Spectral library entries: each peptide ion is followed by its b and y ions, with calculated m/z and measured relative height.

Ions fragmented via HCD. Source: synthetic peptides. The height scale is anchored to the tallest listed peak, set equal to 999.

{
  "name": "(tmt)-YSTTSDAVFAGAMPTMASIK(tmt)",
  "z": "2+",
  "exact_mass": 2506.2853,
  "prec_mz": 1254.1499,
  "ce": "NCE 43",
  "moz": [376.276,393.234,480.266,489.360,576.392,581.313,647.429,682.361,769.393,778.469,812.444,884.420,955.457,976.570,1054.525,1201.594,1400.690],
  "ab": [480,340,290,180,230,180,160,110,50,110,70,999,490,230,320,120,60],
  "assignment": ["y1","b1","b2","y2","y3","b3","y4","b4","b5","y5","y14 2+","b6","b7","y7","b8","b9","b12"]
}

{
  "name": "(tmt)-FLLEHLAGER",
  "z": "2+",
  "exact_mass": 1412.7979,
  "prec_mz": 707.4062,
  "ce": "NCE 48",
  "moz": [175.119,361.183,377.239,432.220,435.258,490.323,545.304,603.407,682.363,732.449,811.406,869.508,924.490,1037.574],
  "ab": [739,120,999,190,170,819,150,500,260,909,60,70,50,50],
  "assignment": ["y1","y3","b1","y4","b5 2+","b2","y5","b3","y6","b4","y7","b5","y8","y9"]
}

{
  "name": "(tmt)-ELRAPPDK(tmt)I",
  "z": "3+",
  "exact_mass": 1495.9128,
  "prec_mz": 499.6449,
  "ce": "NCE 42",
  "moz": [314.703,350.221,351.223,359.213,398.748,399.750,447.274,472.297,489.360,504.787,513.319,569.861,604.387,628.398,683.416,701.440,798.492,869.529,1008.568],
  "ab": [999,70,80,420,40,280,50,280,679,859,120,180,180,90,180,609,390,70,60],
  "assignment": ["b3 2+","b4 2+","y4 2+","b1","b5 2+","y5 2+","b6 2+","b2","y2","b7 2+","y7 2+","y8 2+","y3","b3","b8 2+","y4","y5","y6","b7"]
}

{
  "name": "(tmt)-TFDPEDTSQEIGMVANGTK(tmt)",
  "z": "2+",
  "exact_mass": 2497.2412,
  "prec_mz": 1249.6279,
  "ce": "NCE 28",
  "moz": [331.218,376.276,477.323,478.286,534.345,593.313,648.388,719.425,818.493,819.409,934.436,953.475,1006.555,1119.639,1250.574,1379.616,1463.773,1492.700,1564.820,1779.831,1905.943],
  "ab": [30,70,20,50,80,999,80,110,60,30,240,20,140,60,280,50,30,60,130,20,120],
  "assignment": ["b1","y1","y2","b2","y3","b3","y4","y5","y6","b5","b6","y16 2+","y8","y9","b9","b10","y12","b11","y13","b14","y16"]
}

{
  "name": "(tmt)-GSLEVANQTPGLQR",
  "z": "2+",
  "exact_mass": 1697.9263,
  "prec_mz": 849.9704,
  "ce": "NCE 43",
  "moz": [175.119,287.192,303.178,374.224,416.262,473.283,487.308,570.336,616.350,671.383,715.419,786.456,799.442,900.499,913.485,984.522,1028.557,1083.591,1129.605,1212.633,1325.717,1412.749,1524.822],
  "ab": [460,230,70,490,30,40,290,360,999,60,370,240,40,150,40,80,60,60,10,30,20,20,10],
  "assignment": ["y1","b1","y2","b2","y3","y4","b3","y5","b4","y6","b5","b6","y7","b7","y8","y9","b8","y10","b9","y11","y12","y13","b13"]
}

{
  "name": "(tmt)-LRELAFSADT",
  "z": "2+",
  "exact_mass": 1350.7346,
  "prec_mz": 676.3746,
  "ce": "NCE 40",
  "moz": [120.066,235.092,343.254,406.763,480.297,499.355,523.813,559.332,616.845,628.398,741.482,812.519,959.588,1009.495,1046.620,1117.657,1232.684],
  "ab": [539,400,170,679,699,120,979,260,999,140,170,390,170,20,180,30,60],
  "assignment": ["y1","y2","b1","b5 2+","b6 2+","b2","b7 2+","b8 2+","b9 2+","b3","b4","b5","b6","y9","b7","b8","b9"]
}

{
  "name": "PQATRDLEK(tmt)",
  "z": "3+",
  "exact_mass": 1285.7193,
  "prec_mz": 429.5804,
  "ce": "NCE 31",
  "moz": [226.119,297.156,335.169,376.276,495.793,505.318,531.311,595.341,618.402,733.429,911.458],
  "ab": [110,10,50,350,90,130,809,999,70,40,10],
  "assignment": ["b2","b3","b6 2+","y1","y6 2+","y2","y7 2+","y8 2+","y3","y4","b8"]
}

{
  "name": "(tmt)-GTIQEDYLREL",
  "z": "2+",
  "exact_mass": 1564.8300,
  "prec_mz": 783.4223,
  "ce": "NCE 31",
  "moz": [261.145,287.192,388.239,417.246,501.323,530.330,629.382,653.354,693.393,717.875,758.425,808.420,873.452,937.463,1036.515,1065.521,1149.599,1178.605],
  "ab": [20,50,120,60,180,50,140,420,999,250,180,140,989,60,210,100,130,30],
  "assignment": ["y2","b1","b2","y3","b3","y4","b4","b9 2+","y5","b10 2+","b5","y6","b6","y7","b7","y8","b8","y9"]
}

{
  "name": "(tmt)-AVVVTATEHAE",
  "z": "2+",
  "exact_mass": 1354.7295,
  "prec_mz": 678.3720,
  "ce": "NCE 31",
  "moz": [219.098,301.207,356.156,400.276,485.199,499.344,569.327,586.247,598.413,604.845,657.284,699.460,758.332,770.497,857.400,871.545,1000.588,1055.537],
  "ab": [30,60,420,80,60,110,999,50,160,629,20,110,20,100,10,110,290,10],
  "assignment": ["y2","b1","y3","b2","y4","b3","b9 2+","y5","b4","b10 2+","y6","b5","y7","b6","y8","b7","b8","y10"]
}

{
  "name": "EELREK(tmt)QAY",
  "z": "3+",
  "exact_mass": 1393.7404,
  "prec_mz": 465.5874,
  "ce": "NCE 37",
  "moz": [182.081,253.118,507.793,512.293,528.278,568.835,571.822,607.341,633.356,657.320],
  "ab": [999,132,483,209,44,428,230,77,121,55],
  "assignment": ["y1","y2","b6 2+","y6 2+","b4","y7 2+","b7 2+","b8 2+","y8 2+","b5"]
}

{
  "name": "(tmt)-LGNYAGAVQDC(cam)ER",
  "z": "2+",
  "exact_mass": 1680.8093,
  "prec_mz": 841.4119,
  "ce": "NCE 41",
  "moz": [175.119,304.162,343.254,400.276,464.192,514.319,579.219,677.382,707.278,748.419,805.441,876.478,934.405,975.546,1005.442,1103.605,1168.505,1218.632,1282.548,1339.570],
  "ab": [689,100,320,220,999,480,100,340,60,190,500,380,140,80,120,20,70,40,30,130],
  "assignment": ["y1","y2","b1","b2","y3","b3","y4","b4","y5","b5","b6","b7","y8","b8","y9","b9","y10","b10","y11","y12"]
}

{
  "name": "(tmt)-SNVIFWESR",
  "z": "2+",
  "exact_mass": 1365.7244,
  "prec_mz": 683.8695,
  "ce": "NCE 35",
  "moz": [175.119,262.151,317.202,391.194,431.245,530.314,577.273,643.398,724.341,790.466,837.425,936.494,976.545,1050.537,1105.588,1192.620],
  "ab": [290,999,130,40,150,300,50,370,80,260,70,30,70,40,100,30],
  "assignment": ["y1","y2","b1","y3","b2","b3","y4","b4","y5","b5","y6","y7","b6","y8","b7","b8"]
}

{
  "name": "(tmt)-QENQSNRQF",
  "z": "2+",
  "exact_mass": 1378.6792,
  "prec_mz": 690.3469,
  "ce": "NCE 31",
  "moz": [294.145,358.229,487.271,543.778,601.314,607.807,651.321,729.373,779.379,816.405,893.422,930.448,1022.465],
  "ab": [130,490,529,999,300,529,140,589,240,430,689,450,599],
  "assignment": ["y2","b1","b2","b7 2+","b3","b8 2+","y5","b4","y6","b5","y7","b6","y8"]
}